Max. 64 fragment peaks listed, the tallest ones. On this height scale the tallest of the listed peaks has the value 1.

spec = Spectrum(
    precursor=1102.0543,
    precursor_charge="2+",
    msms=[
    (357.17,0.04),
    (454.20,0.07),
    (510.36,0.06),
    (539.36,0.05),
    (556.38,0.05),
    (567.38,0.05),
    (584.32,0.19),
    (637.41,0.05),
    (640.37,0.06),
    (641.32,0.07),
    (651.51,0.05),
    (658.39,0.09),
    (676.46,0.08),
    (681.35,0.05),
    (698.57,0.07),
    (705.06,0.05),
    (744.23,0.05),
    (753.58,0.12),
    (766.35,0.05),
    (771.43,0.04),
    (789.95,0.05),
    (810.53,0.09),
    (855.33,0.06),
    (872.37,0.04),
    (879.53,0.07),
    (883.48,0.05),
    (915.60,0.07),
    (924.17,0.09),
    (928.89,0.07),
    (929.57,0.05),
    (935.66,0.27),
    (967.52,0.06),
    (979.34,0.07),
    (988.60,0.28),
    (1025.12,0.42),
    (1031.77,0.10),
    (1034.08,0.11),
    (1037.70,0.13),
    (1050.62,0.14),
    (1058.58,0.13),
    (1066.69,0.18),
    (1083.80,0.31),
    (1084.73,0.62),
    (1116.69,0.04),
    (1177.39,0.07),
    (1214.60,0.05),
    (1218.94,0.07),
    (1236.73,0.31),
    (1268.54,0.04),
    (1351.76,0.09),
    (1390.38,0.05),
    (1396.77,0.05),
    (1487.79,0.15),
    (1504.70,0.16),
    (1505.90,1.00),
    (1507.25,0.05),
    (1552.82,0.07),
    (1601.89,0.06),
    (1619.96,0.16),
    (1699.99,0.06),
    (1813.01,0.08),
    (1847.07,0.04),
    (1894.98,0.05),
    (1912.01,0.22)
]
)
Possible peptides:
1) NIENLNPGDSVDHFFLVHK(+8.01) (0.99)
Bond coverage: 14 of 18 | Precursor neutral mass: 2202.094 Da | Stretches of unproven order: N1-I2, N4-L5, S10-V11, H13-F14
Identified fragments: b3+ 357.17 | b4-NH3+ 454.20 | a5+ 556.38 | b5-NH3+ 567.38 | b5+ 584.32 | y5+ 651.51 | y11++ 676.46 | b6-NH3+ 681.35 | b6+ 698.57 | y12++ 705.06 | y13++ 753.58 | y14++ 810.53 | y16++ 924.17 | y7+ 935.66 | b9+ 967.52 | y17++ 988.60 | b18++ 1025.12 | y8+ 1050.62 | y10+ 1236.73 | b12+ 1268.54 | y11+ 1351.76 | y13-H2O+ 1487.79 | y13+ 1505.90 | b14+ 1552.82 | y14-H2O+ 1601.89 | y14+ 1619.96 | b15+ 1699.99 | b16+ 1813.01 | y16+ 1847.07 | b17-NH3+ 1894.98 | b17+ 1912.01

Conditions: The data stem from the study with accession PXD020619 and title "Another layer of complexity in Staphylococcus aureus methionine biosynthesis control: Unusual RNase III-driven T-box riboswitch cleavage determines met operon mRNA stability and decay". The sample was taken from Staphylococcus aureus subsp. aureus str. Newman. Recorded for this sample: strain: Newman; material: cells; medium: chemically defined medium without methionine; treatment: methionine addition after methionine deprivation; dose: 10 mM methionine. Protein digestion was performed with trypsin. Expect fragment mass errors of up to 0.5 m/z.